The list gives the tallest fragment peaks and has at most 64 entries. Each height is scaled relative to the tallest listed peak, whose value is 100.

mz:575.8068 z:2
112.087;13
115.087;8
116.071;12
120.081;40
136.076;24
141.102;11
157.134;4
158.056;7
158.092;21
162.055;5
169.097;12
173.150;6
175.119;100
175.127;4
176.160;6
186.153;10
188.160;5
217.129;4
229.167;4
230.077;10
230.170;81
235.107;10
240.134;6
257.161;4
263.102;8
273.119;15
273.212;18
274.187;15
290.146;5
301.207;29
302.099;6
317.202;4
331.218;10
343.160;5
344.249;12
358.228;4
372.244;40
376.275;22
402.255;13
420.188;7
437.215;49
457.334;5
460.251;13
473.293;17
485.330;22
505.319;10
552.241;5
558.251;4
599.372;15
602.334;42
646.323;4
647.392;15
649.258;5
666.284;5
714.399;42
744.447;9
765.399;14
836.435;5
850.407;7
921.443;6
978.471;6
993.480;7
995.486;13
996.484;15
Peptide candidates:
* [TMT6plex]-AALNDFDR	99%
Mods: a TMT 6/10/11-plex tag on the N-terminus; Precursor mass error: +0.8 ppm; Share of listed intensity explained: 60%; Bonds covered: 7 of 7; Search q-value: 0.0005; Order not shown by the fragments: none
Fragment matches:
112.087;13 <imm R-NH3>
115.087;8 <unknown>
116.071;12 <unknown>
120.081;40 <imm F>
136.076;24 <unknown>
141.102;11 <unknown>
157.134;4 <unknown>
158.056;7 <unknown>
158.092;21 <y1-NH3>
162.055;5 <unknown>
169.097;12 <unknown>
173.150;6 <unknown>
175.119;100 <y1>
175.127;4 <unknown>
176.160;6 <unknown>
186.153;10 <unknown>
188.160;5 <unknown>
217.129;4 <unknown>
229.167;4 <unknown>
230.077;10 <int(ND)>
230.170;81 <whole tag>
235.107;10 <int(DF-CO)>
240.134;6 <unknown>
257.161;4 <unknown>
263.102;8 <int(DF)>
273.119;15 <y2-NH3>
273.212;18 <a1>
274.187;15 <unknown>
290.146;5 <y2>
301.207;29 <b1>
302.099;6 <unknown>
317.202;4 <unknown>
331.218;10 <unknown>
343.160;5 <int(LND)>
344.249;12 <a2>
358.228;4 <unknown>
372.244;40 <b2>
376.275;22 <unknown>
402.255;13 <unknown>
420.188;7 <y3-NH3>
437.215;49 <y3>
457.334;5 <a3>
460.251;13 <unknown>
473.293;17 <unknown>
485.330;22 <b3>
505.319;10 <unknown>
552.241;5 <y4>
558.251;4 <unknown>
599.372;15 <b4>
602.334;42 <unknown>
646.323;4 <unknown>
647.392;15 <unknown>
649.258;5 <y5-NH3>
666.284;5 <y5>
714.399;42 <b5>
744.447;9 <unknown>
765.399;14 <unknown>
836.435;5 <unknown>
850.407;7 <y7>
921.443;6 <unknown>
978.471;6 <unknown>
993.480;7 <unknown>
995.486;13 <unknown>
996.484;15 <unknown>

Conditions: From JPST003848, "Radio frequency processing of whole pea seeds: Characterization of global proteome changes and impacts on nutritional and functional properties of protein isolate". The biological source of the sample is Lathyrus oleraceus subsp. oleraceus. The sample: material: seed protein isolate. Protease: trypsin. Precursors were fragmented using HCD; instrument: Q Exactive.